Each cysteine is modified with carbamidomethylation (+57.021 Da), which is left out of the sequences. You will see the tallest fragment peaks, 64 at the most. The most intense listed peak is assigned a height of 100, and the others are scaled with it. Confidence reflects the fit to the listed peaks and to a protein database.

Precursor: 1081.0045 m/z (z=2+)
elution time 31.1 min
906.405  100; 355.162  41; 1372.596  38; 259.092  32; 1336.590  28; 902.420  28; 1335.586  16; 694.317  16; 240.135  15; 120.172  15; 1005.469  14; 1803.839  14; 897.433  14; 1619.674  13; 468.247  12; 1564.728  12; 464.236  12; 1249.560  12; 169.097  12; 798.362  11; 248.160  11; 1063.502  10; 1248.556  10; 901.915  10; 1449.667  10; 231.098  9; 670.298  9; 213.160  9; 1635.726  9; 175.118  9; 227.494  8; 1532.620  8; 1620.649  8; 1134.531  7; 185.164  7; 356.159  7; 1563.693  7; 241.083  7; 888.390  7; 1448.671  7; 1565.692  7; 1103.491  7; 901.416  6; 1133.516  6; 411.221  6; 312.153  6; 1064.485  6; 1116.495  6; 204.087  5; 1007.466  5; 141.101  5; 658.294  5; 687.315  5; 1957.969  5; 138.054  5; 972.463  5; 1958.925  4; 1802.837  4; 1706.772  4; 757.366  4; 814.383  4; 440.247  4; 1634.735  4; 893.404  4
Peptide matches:
* VLESLSCPGDMASGHCAELK | 90%
Modified residues: only the fixed ones
Elemental formula: C88H145N25O32S3
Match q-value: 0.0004
Fragment ions: y(6) = 757.37, y(7) = 814.38, y(8) = 901.42, y(9) = 972.46, y(10) = 1103.49, y(13) = 1372.60, y(14) = 1532.62, y(15) = 1619.67, b(2) = 213.16, b(4)-H2O = 411.22, a(2) = 185.16
Likely co-fragmented peptide: EEVPAADLSDQVPDTESETK (2+), giving y(2) = 248.16, b(2) = 259.09, y(4) = 464.24, y(8) = 906.41, y(9) = 1005.47, y(11) = 1248.56, y(12) = 1335.59, y(13) = 1448.67, y(14) = 1563.69, y(15) = 1634.74, y(17) = 1802.84

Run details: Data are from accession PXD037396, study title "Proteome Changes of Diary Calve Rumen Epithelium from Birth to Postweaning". Sample: Bos taurus. Protease used: trypsin. Instrument = Q Exactive HF; fragmentation = HCD.